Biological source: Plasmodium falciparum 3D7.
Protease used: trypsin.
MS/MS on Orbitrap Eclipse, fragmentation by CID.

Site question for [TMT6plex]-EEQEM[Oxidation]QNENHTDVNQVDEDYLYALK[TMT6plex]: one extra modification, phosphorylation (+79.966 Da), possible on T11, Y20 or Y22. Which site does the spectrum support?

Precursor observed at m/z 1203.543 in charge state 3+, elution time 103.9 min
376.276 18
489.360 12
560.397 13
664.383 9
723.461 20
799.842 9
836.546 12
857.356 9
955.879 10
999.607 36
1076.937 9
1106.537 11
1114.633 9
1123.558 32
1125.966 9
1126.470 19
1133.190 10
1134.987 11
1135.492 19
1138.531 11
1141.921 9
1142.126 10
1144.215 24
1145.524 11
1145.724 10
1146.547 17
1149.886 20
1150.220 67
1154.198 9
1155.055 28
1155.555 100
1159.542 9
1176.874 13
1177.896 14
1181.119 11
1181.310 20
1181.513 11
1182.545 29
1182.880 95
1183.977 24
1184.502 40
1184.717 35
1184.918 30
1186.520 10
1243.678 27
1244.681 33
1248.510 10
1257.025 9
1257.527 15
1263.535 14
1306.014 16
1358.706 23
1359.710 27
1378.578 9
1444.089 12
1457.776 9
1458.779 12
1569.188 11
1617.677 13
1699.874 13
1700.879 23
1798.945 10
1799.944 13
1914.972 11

On the basis of y6 at 999.607, y8 at 1243.678 and y9 at 1358.706, the site that fits is T11, not Y20. The signal assigned to y6 at 999.607, y8 at 1243.678 and y9 at 1358.706 is compatible with T11 and not with Y22. Site assignment: T11 ([TMT6plex]-EEQEM[Oxidation]QNENHT[Phospho]DVNQVDEDYLYALK[TMT6plex]).

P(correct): 99%
Ion assignments: y6 at 999.607 | y8 13C at 1244.681 | y8 at 1243.678 | y9 13C at 1359.710 | y9 at 1358.706 | y12 13C at 1700.879 | y4 at 723.461 | b16++ 13C at 1126.470 | y1 at 376.276 | b8 at 1263.535 | y12 at 1699.874 | y3 at 560.397 | y13 13C at 1799.944 | y2 at 489.360 | y5 at 836.546 | y10 13C at 1458.779 | y13 at 1798.945 | y10 at 1457.776 | y7 at 1114.633 | b16++ at 1125.966